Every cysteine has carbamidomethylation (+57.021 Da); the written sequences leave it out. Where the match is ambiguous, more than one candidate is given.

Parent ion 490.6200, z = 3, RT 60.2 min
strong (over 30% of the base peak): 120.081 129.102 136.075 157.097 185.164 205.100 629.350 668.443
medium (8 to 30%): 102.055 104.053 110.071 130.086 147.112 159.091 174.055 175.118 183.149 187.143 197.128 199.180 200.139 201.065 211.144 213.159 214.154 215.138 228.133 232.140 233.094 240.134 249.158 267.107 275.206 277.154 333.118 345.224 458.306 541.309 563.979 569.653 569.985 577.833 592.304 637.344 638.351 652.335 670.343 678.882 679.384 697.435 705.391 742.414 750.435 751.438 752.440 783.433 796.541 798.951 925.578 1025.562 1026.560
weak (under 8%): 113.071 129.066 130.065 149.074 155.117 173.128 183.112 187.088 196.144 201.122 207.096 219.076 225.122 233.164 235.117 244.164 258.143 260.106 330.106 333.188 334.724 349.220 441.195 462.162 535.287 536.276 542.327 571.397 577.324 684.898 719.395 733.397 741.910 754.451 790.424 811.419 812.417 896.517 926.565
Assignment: LVGGW[Dioxidation]EKPIIIGR (prob. 0.85)
Elemental formula: C68H112N18O18 | Theoretical neutral mass: 1468.8402 Da | Matched intensity: 27% | Bonds covered: 10 of 12 | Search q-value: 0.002 | Protein: Isocitrate dehydrogenase [NADP] (A0A7M7GAJ9) | Taxon: Nasonia vitripennis | Measured neutral mass: 1468.838 Da
Matched peaks:
668.443: y6
185.164: a2
629.350: y11++
213.159: b2
796.541: y7
175.118: y1
458.306: y4
333.118: internal GGW[Dioxidation]
345.224: y3
232.140: y2
925.578: y8
679.384: y12++ iso1
678.882: y12++
102.055: E immonium
159.091: W immonium
571.397: y5
462.162: internal GGW[Dioxidation]E
334.724: y6++

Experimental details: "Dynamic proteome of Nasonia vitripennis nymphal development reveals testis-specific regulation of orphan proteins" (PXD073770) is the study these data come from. Biological source: Nasonia vitripennis. The protease here was trypsin. The measurements were made on Q Exactive HF.